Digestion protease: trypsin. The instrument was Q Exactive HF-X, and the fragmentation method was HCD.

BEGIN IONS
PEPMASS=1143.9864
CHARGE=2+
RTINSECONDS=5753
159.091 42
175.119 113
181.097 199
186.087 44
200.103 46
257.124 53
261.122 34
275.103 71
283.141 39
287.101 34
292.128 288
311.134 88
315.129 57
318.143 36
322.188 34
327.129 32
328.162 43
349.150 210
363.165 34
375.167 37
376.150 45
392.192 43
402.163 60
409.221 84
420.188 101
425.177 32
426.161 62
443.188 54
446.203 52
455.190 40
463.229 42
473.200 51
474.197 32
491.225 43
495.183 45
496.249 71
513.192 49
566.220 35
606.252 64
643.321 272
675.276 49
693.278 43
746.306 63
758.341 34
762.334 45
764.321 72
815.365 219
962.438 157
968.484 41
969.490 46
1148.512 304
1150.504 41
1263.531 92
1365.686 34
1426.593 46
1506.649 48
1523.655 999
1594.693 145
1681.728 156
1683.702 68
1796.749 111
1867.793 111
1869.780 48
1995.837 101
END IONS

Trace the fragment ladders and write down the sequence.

For precursor m/z 1143.9864 and charge 2+: neutral mass 2285.958 Da.

y ladder from the C-terminus, baseline water + proton = 19.018:
y1 175.119: +156.101 = R
y2 322.188: +147.069 = F
y3 409.221: +87.033 = S
y4 496.249: +87.028 = S
y5 643.321: +147.072 = F
y6 758.341: +115.020 = D
y7 815.365: +57.024 = G
y8 962.438: +147.073 = F
y9 1148.512: +186.074 = W
y10 1263.531: +115.019 = D
y11 1426.593: +163.062 = Y
y12 1523.655: +97.062 = P
y13 1594.693: +71.038 = A
y14 1681.728: +87.035 = S
y15 1796.749: +115.021 = D
y16 1867.793: +71.044 = A
y(n) 1995.837: +128.044 = perhaps Q, or A + G (order unknown)
Last y ion to MH+: 291.13 = perhaps Q + Y (order unknown)

b series, N-terminal end first, starting from the mass of a proton (1.007):
b2 292.128: +291.121 = perhaps Q + Y (order unknown)
b3 349.150: +57.022 = G
b4 420.188: +71.038 = A
b5 491.225: +71.037 = A
b6 606.252: +115.027 = D
b7 693.278: +87.026 = S
b8 764.321: +71.043 = A

So far the sequence reads [291.121 Da]GAADSAPYDWFGDFSSFR, with masses in place of the unread parts.

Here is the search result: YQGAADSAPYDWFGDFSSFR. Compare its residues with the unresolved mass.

291.121: YQ, 291.122 by calculation
Whole peptide: calculated 2285.965 Da, measured 2285.958.

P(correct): 0.99
Fragment annotation:
- 1523.655: y12
- 1148.512: y9
- 292.128: b2
- 643.321: y5
- 815.365: y7
- 349.150: b3
- 962.438: y8
- 1681.728: y14
- 1594.693: y13
- 175.119: y1
- 1796.749: y15
- 1867.793: y16
- 420.188: b4
- 1995.837: y18
- 1263.531: y10
- 409.221: y3
- 764.321: b8
- 275.103: b2-NH3
- 496.249: y4
- 606.252: b6
- 746.306: b8-H2O
- 315.129: int(GAAD)
- 257.124: int(QGA)
- 675.276: b7-H2O
- 1506.649: y12-NH3
- 200.103: int(GAA)
- 1426.593: y11
- 762.334: y12^2
- 376.150: int(PYD)
- 186.087: int(QG)
- 693.278: b7
- 328.162: int(QGAA)
- 491.225: b5
- 392.192: y3-NH3
- 159.091: immonium W
- 463.229: a5
- 261.122: int(PY)
- 322.188: y2
- 758.341: y6
- 474.197: b5-NH3